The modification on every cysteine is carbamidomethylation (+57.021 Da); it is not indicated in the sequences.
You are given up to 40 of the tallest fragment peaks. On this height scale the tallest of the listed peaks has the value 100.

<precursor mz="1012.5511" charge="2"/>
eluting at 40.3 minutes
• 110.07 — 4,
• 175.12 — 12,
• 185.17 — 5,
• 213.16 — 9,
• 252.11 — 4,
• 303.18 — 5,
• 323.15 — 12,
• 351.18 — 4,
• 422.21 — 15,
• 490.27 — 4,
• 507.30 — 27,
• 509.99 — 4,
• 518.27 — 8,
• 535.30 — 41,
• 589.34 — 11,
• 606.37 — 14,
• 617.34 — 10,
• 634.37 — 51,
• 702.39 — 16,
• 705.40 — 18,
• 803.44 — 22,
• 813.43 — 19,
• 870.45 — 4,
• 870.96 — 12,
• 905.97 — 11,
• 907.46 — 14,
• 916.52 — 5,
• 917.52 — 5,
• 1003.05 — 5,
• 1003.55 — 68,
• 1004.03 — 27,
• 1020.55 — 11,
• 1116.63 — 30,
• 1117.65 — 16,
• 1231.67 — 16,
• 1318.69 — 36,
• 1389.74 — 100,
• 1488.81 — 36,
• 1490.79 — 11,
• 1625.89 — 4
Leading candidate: LVANHVASDISLTGGSVVQR with an M+1 precursor [90%]
Molecular formula: C86H147N27O29; Monoisotopic mass: 2022.0858 Da; Bonds covered: 14 of 19; From protein: Protein sel-1 homolog 1 (SEL1L, Q9UBV2); Location: 320-339; Residues whose order the peaks leave open: L1-V2, G14-V18
Assignments:
• 110.07 — 4 [immonium H],
• 175.12 — 12 [y1],
• 185.17 — 5 [a2],
• 213.16 — 9 [b2],
• 252.11 — 4 [int. NH],
• 303.18 — 5 [y2],
• 323.15 — 12 [int. ANH],
• 351.18 — 4 [int. NHV],
• 422.21 — 15 [int. VANH],
• 490.27 — 4 [?],
• 507.30 — 27 [a5],
• 509.99 — 4 [?],
• 518.27 — 8 [b5-NH3],
• 535.30 — 41 [b5],
• 589.34 — 11 [?],
• 606.37 — 14 [?],
• 617.34 — 10 [b6-NH3],
• 634.37 — 51 [b6],
• 702.39 — 16 [y7],
• 705.40 — 18 [b7],
• 803.44 — 22 [y8],
• 813.43 — 19 [y16++],
• 870.45 — 4 [y17++],
• 870.96 — 12 [?],
• 905.97 — 11 [y18++],
• 907.46 — 14 [b9],
• 916.52 — 5 [y9],
• 917.52 — 5 [y9 M+1],
• 1003.05 — 5 [prec-H2O++],
• 1003.55 — 68 [y10],
• 1004.03 — 27 [?],
• 1020.55 — 11 [b10],
• 1116.63 — 30 [y11],
• 1117.65 — 16 [?],
• 1231.67 — 16 [y12],
• 1318.69 — 36 [y13],
• 1389.74 — 100 [y14],
• 1488.81 — 36 [y15],
• 1490.79 — 11 [?],
• 1625.89 — 4 [?]

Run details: Species of origin: Homo sapiens. Proteins were subjected to digestion with trypsin. These are HCD spectra.